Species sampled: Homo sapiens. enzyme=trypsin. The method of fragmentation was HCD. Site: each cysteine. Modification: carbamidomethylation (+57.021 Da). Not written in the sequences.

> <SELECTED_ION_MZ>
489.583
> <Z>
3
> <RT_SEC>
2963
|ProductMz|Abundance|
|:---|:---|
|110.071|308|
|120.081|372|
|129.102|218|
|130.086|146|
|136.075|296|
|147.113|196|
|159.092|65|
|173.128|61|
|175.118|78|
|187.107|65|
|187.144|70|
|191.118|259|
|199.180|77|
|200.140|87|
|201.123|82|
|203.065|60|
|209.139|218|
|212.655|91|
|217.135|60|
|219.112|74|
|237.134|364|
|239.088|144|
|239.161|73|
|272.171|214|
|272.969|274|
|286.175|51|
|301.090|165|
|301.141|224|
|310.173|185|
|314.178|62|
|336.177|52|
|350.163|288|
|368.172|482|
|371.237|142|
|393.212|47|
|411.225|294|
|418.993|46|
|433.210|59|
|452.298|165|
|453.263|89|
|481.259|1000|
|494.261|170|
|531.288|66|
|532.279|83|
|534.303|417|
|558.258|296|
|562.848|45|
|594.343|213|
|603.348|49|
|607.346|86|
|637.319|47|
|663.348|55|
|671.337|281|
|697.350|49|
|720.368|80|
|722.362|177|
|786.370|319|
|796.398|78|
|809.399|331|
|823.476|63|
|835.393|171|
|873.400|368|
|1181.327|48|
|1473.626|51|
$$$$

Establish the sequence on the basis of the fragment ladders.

The neutral mass of the precursor (m/z 489.583, 3+) is 1465.727 Da.

y ladder, read from the C-terminal end, beginning with water plus a proton (19.018):
y1 147.113: +128.095 = K
y2 310.173: +163.060 = Y
y3 411.225: +101.052 = T
y4 558.258: +147.033 = M(+15.99)
y5 671.337: +113.079 = L/I
y6 786.370: +115.033 = D
y7 873.400: +87.030 = S
Step from the last y ion to MH+: 593.33 = a gap of unknown composition

From a start of one proton (1.007), the b ions read from the N-terminal end:
b2 237.134: +236.127 = a gap, perhaps H + V
b3 368.172: +131.038 = M
b4 481.259: +113.087 = L/I
b5 594.343: +113.084 = L/I
b7 796.398: +202.055 = a gap, perhaps D + S

Partial sequence: <gap 236.127>MLLSDLM[Oxidation]TYK. L is written for L/I.

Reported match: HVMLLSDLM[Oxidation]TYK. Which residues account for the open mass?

The gap of 236.127 is HV, calculated 236.127.
Its calculated mass is 1465.731 Da, and the precursor gives 1465.727.

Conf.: firm
What each peak is:
147.113  y1
310.173  y2
411.225  y3
558.258  y4
671.337  y5
336.177  y5^2+
786.370  y6
873.400  y7
237.134  b2
368.172  b3
481.259  b4
594.343  b5
796.398  b7
129.102  y1-H2O
130.086  y1-NH3
393.212  y3-H2O
494.261  y4-CH4SO
607.346  y5-CH4SO
809.399  y7-CH4SO
350.163  b3-H2O
209.139  a2
453.263  a4
173.128  internal-LS-CO
201.123  internal-LS
203.065  internal-SD
110.071  imm H
136.075  imm Y